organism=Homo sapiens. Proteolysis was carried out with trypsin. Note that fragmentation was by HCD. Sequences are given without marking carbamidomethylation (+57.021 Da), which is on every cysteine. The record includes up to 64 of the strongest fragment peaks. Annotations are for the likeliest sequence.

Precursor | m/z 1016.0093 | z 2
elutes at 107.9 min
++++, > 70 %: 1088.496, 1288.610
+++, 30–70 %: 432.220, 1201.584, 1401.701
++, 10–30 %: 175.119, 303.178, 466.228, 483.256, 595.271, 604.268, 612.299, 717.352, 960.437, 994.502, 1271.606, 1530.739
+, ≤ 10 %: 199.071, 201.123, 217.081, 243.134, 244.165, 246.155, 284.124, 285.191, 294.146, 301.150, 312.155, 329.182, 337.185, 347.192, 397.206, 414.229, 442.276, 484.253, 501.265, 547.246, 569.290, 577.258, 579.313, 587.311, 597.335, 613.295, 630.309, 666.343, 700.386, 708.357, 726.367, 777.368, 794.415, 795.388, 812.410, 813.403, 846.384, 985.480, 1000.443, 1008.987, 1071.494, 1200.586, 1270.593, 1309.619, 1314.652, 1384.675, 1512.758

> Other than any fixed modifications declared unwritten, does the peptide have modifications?
Yes, report carbamylation on K4.

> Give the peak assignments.
y1 = 175.119 | y2 = 246.155 | y3 = 303.178 | y4 = 432.220 | y5 = 547.246 | y6 = 604.268 | y7 = 717.352 | y9 = 960.437 | y11 = 1088.496 | y12 = 1201.584 | y13 = 1288.610 | y14 = 1401.701 | y15 = 1530.739 | b2 = 217.081 | b4 = 501.265 | b5 = 630.309 | b12 = 1314.652 | y13-H2O = 1270.593 | y14-NH3 = 1384.675 | b2-H2O = 199.071 | b3-H2O = 312.155 | b4-H2O = 483.256 | b5-H2O = 612.299 | b6-NH3 = 726.367 | b7-H2O = 812.410 | b7-NH3 = 813.403 | internal-SL = 201.123 | internal-EL = 243.134 | internal-LK[Carbamyl] = 285.191 | internal-K[Carbamyl]E = 301.150 | internal-SLAG = 329.182

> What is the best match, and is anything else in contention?
* ESLK[Carbamyl]ELSLAGNELGDEGAR - highly likely
* [Carbamyl]-ESLKELSLAGNELGDEGAR - less likely
The fragments leave the site open.

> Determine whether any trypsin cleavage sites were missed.
Zero missed sites.

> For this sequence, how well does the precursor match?
The calculated m/z is 1016.0031, so the error is +6.1 ppm.

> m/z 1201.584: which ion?
Peak at m/z 1201.584, assigned y12: the last 12 residues (LAGNELGDEGAR), charge 1+.